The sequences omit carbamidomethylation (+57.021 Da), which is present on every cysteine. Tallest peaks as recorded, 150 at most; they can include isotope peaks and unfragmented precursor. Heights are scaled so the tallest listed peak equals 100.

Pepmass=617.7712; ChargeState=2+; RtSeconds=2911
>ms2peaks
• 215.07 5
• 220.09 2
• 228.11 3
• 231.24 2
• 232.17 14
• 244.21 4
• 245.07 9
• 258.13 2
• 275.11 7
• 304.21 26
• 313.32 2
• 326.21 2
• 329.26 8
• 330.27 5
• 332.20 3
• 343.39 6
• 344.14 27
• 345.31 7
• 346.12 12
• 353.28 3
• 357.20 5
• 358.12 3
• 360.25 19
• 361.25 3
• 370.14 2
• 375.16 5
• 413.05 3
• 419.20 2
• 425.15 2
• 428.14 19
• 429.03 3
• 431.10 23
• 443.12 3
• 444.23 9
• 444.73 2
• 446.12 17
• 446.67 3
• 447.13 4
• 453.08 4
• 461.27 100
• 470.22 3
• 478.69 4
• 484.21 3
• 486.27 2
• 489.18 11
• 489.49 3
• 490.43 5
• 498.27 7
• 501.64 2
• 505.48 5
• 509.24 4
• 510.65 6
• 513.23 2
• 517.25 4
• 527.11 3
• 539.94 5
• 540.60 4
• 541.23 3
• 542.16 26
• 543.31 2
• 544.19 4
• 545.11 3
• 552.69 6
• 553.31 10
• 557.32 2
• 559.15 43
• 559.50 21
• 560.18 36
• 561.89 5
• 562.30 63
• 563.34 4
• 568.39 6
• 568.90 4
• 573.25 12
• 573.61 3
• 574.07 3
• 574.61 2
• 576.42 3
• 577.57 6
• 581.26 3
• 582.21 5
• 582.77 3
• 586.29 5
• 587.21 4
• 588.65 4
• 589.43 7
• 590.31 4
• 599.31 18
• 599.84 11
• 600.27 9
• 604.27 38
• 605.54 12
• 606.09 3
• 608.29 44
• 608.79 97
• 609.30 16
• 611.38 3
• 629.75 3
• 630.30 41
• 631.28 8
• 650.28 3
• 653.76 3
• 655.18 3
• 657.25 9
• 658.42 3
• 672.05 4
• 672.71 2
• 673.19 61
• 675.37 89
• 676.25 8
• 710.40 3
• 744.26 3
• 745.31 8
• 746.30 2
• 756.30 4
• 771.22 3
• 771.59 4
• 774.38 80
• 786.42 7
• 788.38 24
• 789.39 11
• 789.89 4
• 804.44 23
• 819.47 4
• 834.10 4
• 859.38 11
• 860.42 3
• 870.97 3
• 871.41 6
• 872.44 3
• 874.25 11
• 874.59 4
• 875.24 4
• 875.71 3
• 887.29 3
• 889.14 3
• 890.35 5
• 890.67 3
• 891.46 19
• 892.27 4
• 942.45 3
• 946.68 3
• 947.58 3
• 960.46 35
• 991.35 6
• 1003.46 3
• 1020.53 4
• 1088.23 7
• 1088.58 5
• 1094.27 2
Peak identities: b2 (215.07); y2-17 (258.13); y2 (275.11); b3-18 (326.21); b3 (344.14); y3 (346.12); b4 (431.10); y4-17 (444.23); y4 (461.27); b5-18 (542.16); b5-18+i (543.31); y5 (562.30); y5+i (563.34); precursor-18(2+) (608.79); b6 (673.19); y6 (675.37); y6+i (676.25); b7-18 (756.30); b7 (774.38); y7-18 (786.42); y7 (804.44); y8 (891.46); y8+i (892.27); b9 (960.46); y9 (1020.53)
Best hit: (+42.01)-GDESELTDAQK
Conf.: 0.99
Monoisotopic mass: 1233.5361 Da
Explained intensity: 45%
Bonds covered: 8 of 10
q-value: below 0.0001
Protein: F-actin-capping protein subunit alpha (AB1Y20_008892, A0AB34K013)
Organism: Prymnesium parvum
Order taken from the database: G1-D2, Q10-K11

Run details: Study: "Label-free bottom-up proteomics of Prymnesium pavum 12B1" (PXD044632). The biological material was derived from Prymnesium parvum. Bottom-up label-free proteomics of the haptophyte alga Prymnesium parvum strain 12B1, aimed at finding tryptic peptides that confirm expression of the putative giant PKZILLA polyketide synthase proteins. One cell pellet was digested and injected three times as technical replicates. Experimental condition: strain: 12B1; material: lyophilized cell pellet; extract: tryptic peptides (urea/SDS lysate). The protease used was trypsin. Fragmentation by CID; spectra measured on Orbitrap Fusion. Fragment tolerance: 0.5 m/z.